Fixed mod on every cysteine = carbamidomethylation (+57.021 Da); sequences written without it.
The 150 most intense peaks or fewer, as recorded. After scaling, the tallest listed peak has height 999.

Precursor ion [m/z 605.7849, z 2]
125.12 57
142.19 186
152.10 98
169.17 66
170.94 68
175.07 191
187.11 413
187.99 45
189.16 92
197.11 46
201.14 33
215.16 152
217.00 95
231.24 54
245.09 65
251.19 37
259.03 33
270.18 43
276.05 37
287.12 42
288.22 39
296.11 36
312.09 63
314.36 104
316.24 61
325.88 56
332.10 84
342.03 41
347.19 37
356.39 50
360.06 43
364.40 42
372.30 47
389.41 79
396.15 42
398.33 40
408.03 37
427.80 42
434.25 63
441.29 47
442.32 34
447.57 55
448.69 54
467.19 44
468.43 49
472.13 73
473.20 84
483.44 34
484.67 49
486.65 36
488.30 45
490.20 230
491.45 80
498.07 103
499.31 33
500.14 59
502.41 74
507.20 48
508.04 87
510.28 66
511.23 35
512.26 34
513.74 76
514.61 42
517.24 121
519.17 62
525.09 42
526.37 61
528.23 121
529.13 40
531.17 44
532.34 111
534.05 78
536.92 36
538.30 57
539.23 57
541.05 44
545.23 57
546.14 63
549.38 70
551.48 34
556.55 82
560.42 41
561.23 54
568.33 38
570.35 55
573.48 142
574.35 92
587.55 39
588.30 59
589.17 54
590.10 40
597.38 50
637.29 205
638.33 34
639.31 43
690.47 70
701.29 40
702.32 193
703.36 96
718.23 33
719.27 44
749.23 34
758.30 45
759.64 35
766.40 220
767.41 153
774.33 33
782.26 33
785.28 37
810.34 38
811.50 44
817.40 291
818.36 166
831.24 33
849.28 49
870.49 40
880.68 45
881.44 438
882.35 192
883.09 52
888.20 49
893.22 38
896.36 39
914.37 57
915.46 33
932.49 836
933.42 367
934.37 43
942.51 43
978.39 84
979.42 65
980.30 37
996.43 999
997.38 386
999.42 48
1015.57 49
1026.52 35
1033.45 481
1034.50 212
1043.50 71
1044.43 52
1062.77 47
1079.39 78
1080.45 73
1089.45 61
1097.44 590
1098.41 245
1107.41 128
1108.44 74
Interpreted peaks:
175.07  y1
288.22  y2
490.20  y4
637.29  y5
766.40  y6
881.44  y7
996.43  y8
1097.44  y9
215.16  b2
270.18  y2-H2O
473.20  y4-NH3
978.39  y8-H2O
197.11  b2-H2O
312.09  b3-H2O
187.11  a2
638.33  y5 isotope
882.35  y7 isotope
997.38  y8 isotope
1098.41  y9 isotope
Likeliest peptide: LTDDEM[+15.9949]TTIR (firm, 99%)
Modifications: oxidation on M6 | Chemical formula: C48H83N13O21S | Calculated monoisotopic mass: 1209.5547 Da | Error: +0.4 ppm | Cleavages seen: 8 of 9 | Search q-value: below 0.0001 | Order not shown by the fragments: none

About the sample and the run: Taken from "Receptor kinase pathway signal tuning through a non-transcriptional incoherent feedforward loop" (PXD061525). Source species: Arabidopsis thaliana. Conditions of this sample: treatment: CLE45 peptide; material: roots; dose: 20 nM; time: 3 h treatment; extract: anti-GFP immunoprecipitate, gel lane 15-250 kDa. Proteins were digested with trypsin. Recorded on Orbitrap Fusion. Low-resolution MS/MS; allow 0.5 m/z on fragment masses.